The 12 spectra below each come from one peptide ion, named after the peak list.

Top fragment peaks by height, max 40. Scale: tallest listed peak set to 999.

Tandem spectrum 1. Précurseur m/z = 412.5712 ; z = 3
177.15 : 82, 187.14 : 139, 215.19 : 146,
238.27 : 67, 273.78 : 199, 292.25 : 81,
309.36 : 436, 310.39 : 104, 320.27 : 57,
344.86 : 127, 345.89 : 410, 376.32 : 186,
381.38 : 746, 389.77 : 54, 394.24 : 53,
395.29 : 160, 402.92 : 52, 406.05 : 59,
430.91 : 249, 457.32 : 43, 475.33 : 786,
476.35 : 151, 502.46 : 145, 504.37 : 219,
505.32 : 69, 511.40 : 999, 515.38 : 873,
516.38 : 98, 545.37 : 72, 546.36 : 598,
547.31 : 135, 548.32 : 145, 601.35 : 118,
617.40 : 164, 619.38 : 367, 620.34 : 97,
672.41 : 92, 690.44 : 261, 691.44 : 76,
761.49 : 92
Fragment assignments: {"y3": 376.32, "y4": 475.33, "y4 2+": 238.27, "y5": 546.36, "y5 2+": 273.78, "y6": 617.40, "y6 2+": 309.36, "y7 2+": 344.86, "y10 2+": 511.40, "b2": 215.19, "b5": 548.32, "b6": 619.38, "b7": 690.44, "b7 2+": 345.89, "b8": 761.49, "b8 2+": 381.38, "b9 2+": 430.91, "b11 2+": 545.37, "y4-H2O": 457.32, "y10-H2O 2+": 502.46, "b6-H2O": 601.35, "b7-H2O": 672.41, "a2": 187.14, "y4 13C": 476.35, "y5 13C": 547.31, "b6 13C": 620.34, "b7 13C": 691.44}
ID: TIYGLAAAVQTK, 99%
PTMs: none | Elemental formula: C56H94N14O17 | Monoisotopic mass: 1234.6921 Da

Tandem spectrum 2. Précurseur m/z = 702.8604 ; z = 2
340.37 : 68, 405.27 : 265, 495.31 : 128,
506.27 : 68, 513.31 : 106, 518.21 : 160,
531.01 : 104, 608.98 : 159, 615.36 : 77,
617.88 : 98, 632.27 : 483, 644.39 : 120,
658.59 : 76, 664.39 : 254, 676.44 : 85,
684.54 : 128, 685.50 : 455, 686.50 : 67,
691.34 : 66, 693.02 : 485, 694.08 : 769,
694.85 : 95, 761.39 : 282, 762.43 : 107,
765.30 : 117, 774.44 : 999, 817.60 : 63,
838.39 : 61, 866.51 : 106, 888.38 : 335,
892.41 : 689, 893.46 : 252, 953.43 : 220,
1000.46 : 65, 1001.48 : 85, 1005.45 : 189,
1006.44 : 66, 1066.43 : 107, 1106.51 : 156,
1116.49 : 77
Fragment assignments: {"y3": 405.27, "y4": 518.21, "y5": 632.27, "y6": 761.39, "y7": 892.41, "y8": 1005.45, "y9": 1106.51, "y10 2+": 617.88, "b5": 513.31, "b6": 644.39, "b9": 1000.46, "y5-NH3": 615.36, "y10-H2O 2+": 608.98, "b5-H2O": 495.31, "precursor-H2O 2+": 694.08, "y6 13C": 762.43, "y7 13C": 893.46, "y8 13C": 1006.44}
ID: LGQTLMENITER, 99%
PTMs: none | Elemental formula: C58H101N17O21S | Monoisotopic mass: 1403.7079 Da

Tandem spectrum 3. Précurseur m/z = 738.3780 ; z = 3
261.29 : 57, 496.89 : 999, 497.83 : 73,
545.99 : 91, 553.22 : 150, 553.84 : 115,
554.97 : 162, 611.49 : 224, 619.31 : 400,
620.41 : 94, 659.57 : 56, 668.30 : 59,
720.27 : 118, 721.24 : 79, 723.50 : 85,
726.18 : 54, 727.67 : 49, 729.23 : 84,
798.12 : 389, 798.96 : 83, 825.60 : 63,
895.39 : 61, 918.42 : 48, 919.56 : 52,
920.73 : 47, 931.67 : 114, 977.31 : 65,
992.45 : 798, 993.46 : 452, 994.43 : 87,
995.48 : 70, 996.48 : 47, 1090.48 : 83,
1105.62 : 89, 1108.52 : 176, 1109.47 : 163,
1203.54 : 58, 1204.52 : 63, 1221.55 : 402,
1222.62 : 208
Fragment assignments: {"y5": 619.31, "y8": 992.45, "y8 2+": 496.89, "y9": 1105.62, "y9 2+": 553.22, "y12 2+": 723.50, "y14 2+": 825.60, "b9": 995.48, "b10": 1108.52, "b10 2+": 554.97, "b11": 1221.55, "b11 2+": 611.49, "b14 2+": 798.12, "b10-H2O": 1090.48, "b10-H2O 2+": 545.99, "b11-H2O": 1203.54, "b11-NH3": 1204.52, "y5 13C": 620.41, "y8 13C": 993.46, "b9 13C": 996.48, "b11 13C": 1222.62}
ID: EATDFFGNLLLPYIPDM[+15.9949]LK, 90%
PTMs: oxidation on M17 | Elemental formula: C104H157N21O30S | Monoisotopic mass: 2212.1126 Da

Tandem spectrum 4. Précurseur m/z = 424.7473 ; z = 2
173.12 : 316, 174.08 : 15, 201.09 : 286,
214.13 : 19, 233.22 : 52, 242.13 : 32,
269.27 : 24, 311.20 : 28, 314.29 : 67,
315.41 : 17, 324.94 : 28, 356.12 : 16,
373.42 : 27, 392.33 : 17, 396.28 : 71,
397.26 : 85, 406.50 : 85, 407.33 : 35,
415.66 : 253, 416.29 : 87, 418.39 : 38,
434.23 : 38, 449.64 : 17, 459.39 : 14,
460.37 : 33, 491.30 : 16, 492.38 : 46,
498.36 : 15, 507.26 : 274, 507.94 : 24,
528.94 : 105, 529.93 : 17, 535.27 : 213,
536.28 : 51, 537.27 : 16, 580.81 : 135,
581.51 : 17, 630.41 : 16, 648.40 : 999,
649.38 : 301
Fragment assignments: {"y3": 434.23, "y4": 535.27, "y5": 648.40, "y5 2+": 324.94, "b2": 201.09, "b3": 314.29, "b4-H2O": 397.26, "a2": 173.12, "precursor-H2O 2+": 415.66, "y4 13C": 536.28, "y5 13C": 649.38}
ID: SLLTTWK, 90%
PTMs: none | Elemental formula: C40H65N9O11 | Monoisotopic mass: 847.4804 Da

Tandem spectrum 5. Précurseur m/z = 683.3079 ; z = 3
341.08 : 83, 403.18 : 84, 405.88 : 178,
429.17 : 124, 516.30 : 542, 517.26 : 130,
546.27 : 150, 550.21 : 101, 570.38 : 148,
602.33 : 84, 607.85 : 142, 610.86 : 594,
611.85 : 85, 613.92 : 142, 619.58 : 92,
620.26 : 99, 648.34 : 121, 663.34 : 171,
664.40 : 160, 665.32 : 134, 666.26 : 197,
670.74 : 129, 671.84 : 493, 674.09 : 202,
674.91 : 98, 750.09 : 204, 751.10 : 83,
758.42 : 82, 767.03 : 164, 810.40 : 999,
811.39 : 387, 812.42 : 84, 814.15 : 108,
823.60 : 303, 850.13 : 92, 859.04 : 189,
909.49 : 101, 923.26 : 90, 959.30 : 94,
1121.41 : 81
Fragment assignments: {"y4": 516.30, "y5": 663.34, "y6": 810.40, "y6 2+": 405.88, "y7": 909.49, "y10 2+": 613.92, "y13 2+": 750.09, "y14 2+": 823.60, "y15 2+": 859.04, "b4": 403.18, "b5": 550.21, "b11 2+": 570.38, "b12 2+": 620.26, "b14 2+": 767.03, "b11-H2O": 1121.41, "b12-H2O 2+": 610.86, "b9 or y16 2+": 923.26, "y4 13C": 517.26, "y6 13C": 811.39}
ID: DSEAFNSATDTVFM[+15.9949]PFPR, 99%
PTMs: oxidation on M14 | Elemental formula: C90H130N22O31S | Monoisotopic mass: 2046.8993 Da

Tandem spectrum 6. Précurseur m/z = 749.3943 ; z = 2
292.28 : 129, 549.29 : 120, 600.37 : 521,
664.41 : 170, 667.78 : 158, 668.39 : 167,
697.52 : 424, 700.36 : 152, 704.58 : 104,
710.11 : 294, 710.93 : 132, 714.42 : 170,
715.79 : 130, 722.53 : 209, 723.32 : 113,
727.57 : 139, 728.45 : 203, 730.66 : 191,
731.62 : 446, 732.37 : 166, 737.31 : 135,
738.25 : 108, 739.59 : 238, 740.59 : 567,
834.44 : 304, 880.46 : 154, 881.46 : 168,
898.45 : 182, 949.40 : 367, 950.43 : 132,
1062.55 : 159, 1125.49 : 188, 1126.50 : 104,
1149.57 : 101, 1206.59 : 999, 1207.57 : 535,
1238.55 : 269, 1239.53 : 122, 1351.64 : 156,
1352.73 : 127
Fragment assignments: {"y7": 834.44, "y8": 949.40, "y9": 1062.55, "y10": 1149.57, "y11": 1206.59, "b2": 292.28, "b5": 549.29, "b6": 664.41, "b10": 1125.49, "b11": 1238.55, "b12": 1351.64, "precursor-H2O 2+": 740.59, "y8 13C": 950.43, "b10 13C": 1126.50, "y11 13C": 1207.57, "b11 13C": 1239.53, "b12 13C": 1352.73}
ID: YKGSLDC[+57.0215]AMVIIK, 99%
PTMs: carbamidomethylation on C7 | Elemental formula: C66H112N16O19S2 | Monoisotopic mass: 1496.7731 Da

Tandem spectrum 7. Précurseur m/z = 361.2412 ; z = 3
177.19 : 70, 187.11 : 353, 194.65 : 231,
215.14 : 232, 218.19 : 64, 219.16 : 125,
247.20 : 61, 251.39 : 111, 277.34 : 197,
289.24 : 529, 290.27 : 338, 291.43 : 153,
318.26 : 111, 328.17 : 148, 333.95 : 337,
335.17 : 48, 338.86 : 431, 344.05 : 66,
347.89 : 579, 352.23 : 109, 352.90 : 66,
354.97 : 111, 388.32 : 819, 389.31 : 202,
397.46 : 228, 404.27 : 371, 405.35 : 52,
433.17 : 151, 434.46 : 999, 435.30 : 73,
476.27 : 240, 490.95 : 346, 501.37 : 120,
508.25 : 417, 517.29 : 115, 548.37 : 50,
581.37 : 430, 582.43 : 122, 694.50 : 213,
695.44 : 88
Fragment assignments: {"y2": 218.19, "y3": 289.24, "y4": 388.32, "y4 2+": 194.65, "y5": 501.37, "y5 2+": 251.39, "y8 2+": 434.46, "y9 2+": 490.95, "b2": 215.14, "b5": 581.37, "b6": 694.50, "b6 2+": 347.89, "b7 2+": 397.46, "b8 2+": 433.17, "b6-H2O 2+": 338.86, "a2": 187.11, "y4 13C": 389.31, "b5 13C": 582.43, "b6 13C": 695.44}
ID: TLRPLIVAAK, 99%
PTMs: none | Elemental formula: C50H92N14O12 | Monoisotopic mass: 1080.7019 Da

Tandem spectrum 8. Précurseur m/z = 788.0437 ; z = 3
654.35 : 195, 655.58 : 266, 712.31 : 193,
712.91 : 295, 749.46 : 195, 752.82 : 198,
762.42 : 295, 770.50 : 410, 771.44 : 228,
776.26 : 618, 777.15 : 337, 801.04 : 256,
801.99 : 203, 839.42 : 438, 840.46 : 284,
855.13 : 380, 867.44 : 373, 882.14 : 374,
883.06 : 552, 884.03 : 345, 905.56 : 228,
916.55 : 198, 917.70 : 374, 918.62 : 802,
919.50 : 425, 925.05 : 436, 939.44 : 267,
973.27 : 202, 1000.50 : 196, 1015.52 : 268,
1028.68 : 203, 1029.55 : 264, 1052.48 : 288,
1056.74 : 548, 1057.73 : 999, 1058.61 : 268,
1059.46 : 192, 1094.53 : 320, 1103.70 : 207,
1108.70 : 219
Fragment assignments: {"y6": 654.35, "y8": 839.42, "y14 2+": 712.31, "y16 2+": 867.44, "y17 2+": 925.05, "y20 2+": 1103.70, "b7": 776.26, "b8": 939.44, "b9": 1052.48, "b14 2+": 762.42, "b16 2+": 855.13, "b17 2+": 905.56, "b19 2+": 1015.52, "b21 2+": 1108.70, "b7 13C": 777.15, "y8 13C": 840.46}
ID: GVEDLDFYIGDEAVNATGYSVK, 90%
PTMs: none | Elemental formula: C105H156N24O38 | Monoisotopic mass: 2361.1012 Da

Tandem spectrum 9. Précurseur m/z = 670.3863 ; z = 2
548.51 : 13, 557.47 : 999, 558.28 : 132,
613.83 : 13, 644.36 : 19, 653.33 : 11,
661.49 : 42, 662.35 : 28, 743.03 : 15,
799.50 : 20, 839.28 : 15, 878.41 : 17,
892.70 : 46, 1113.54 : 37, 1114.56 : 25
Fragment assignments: {"y10": 1113.54, "y10 2+": 557.47, "precursor-H2O 2+": 661.49, "y10 13C": 1114.56}
ID: ILPGC[+57.0215]TEPLLVK, 90%
PTMs: carbamidomethylation on C5 | Elemental formula: C61H106N14O17S | Monoisotopic mass: 1338.7581 Da

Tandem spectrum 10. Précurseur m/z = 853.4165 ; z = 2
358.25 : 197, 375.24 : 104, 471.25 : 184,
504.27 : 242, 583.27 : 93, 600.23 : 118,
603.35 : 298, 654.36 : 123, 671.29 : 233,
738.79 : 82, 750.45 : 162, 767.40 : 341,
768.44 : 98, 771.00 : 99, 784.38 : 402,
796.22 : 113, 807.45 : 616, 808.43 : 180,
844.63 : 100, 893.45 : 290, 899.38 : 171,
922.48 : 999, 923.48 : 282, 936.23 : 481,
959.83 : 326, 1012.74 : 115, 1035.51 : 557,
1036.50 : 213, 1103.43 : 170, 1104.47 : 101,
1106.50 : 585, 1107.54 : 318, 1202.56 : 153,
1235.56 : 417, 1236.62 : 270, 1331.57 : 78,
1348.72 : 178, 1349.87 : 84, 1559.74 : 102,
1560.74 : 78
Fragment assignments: {"y3": 375.24, "y4": 504.27, "y5": 603.35, "y6": 750.45, "y7": 807.45, "y8": 922.48, "y9": 1035.51, "y10": 1106.50, "y11": 1235.56, "y12": 1348.72, "y13 2+": 738.79, "y14 2+": 796.22, "b4": 471.25, "b5": 600.23, "b6": 671.29, "b7": 784.38, "b8": 899.38, "b10": 1103.43, "b11": 1202.56, "b12": 1331.57, "b14": 1559.74, "b5-NH3": 583.27, "b6-NH3": 654.36, "b7-NH3": 767.40, "b3 or y3-NH3": 358.25, "precursor-H2O 2+": 844.63, "b7-NH3 13C": 768.44, "y7 13C": 808.43, "y8 13C": 923.48, "y9 13C": 1036.50, "b10 13C": 1104.47, "y10 13C": 1107.54, "y11 13C": 1236.62, "y12 13C": 1349.87, "b14 13C": 1560.74}
ID: DNQLEALDGFVEDLK, 99%
PTMs: none | Elemental formula: C74H116N18O28 | Monoisotopic mass: 1704.8206 Da

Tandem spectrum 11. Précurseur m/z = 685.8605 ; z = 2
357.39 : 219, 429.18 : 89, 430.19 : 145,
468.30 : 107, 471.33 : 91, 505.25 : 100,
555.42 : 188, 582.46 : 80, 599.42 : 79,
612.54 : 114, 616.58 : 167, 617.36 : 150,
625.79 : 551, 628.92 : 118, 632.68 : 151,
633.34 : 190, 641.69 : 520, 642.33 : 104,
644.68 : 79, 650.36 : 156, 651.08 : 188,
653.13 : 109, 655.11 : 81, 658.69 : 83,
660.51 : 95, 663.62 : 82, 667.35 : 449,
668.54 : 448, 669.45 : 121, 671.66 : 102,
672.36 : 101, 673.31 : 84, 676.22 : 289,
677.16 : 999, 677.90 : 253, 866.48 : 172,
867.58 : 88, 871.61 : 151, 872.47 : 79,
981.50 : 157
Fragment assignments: {"y5": 616.58, "y7": 866.48, "y8": 981.50, "y9 2+": 555.42, "y10 2+": 628.92, "b4": 505.25, "b5": 642.33, "y5-NH3": 599.42, "precursor-H2O 2+": 677.16, "y7 13C": 867.58}
ID: NFKDHINQNLK, 99%
PTMs: none | Elemental formula: C60H95N19O18 | Monoisotopic mass: 1369.7102 Da

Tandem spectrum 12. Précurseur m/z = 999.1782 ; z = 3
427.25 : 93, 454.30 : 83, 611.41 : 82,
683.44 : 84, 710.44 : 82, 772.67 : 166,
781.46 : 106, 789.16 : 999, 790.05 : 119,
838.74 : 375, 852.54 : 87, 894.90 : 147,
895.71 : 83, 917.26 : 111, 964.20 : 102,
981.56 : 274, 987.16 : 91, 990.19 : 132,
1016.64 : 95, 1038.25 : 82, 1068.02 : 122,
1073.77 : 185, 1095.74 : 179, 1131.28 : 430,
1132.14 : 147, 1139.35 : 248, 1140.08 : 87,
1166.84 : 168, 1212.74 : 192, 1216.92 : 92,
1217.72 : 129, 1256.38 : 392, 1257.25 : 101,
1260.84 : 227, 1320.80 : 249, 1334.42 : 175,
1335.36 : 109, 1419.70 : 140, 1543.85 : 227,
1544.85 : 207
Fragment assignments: {"y12 2+": 683.44, "y14 2+": 789.16, "y15 2+": 838.74, "y16 2+": 894.90, "y20 2+": 1073.77, "y21 2+": 1139.35, "y22 2+": 1212.74, "y23 2+": 1256.38, "y24 2+": 1320.80, "b14": 1419.70, "b14 2+": 710.44}
ID: GANLESFMDGNALVPNPILKPIEEGNQK, 90%
PTMs: none | Elemental formula: C131H211N35O43S | Monoisotopic mass: 2994.5121 Da

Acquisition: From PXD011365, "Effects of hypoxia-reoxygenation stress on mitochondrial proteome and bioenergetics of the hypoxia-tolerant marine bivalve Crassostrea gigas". The sample was prepared from Magallana gigas. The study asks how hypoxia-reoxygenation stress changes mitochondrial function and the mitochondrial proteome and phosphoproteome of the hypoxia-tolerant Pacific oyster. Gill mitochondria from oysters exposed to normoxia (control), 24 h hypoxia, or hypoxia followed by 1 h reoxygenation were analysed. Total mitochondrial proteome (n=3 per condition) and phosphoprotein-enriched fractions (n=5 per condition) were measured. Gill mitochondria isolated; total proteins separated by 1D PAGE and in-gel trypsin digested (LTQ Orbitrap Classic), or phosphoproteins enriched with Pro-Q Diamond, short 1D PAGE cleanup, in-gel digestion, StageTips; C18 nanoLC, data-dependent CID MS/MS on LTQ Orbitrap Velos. The proteins were cleaved with trypsin. Expect fragment mass errors of up to 0.5 m/z.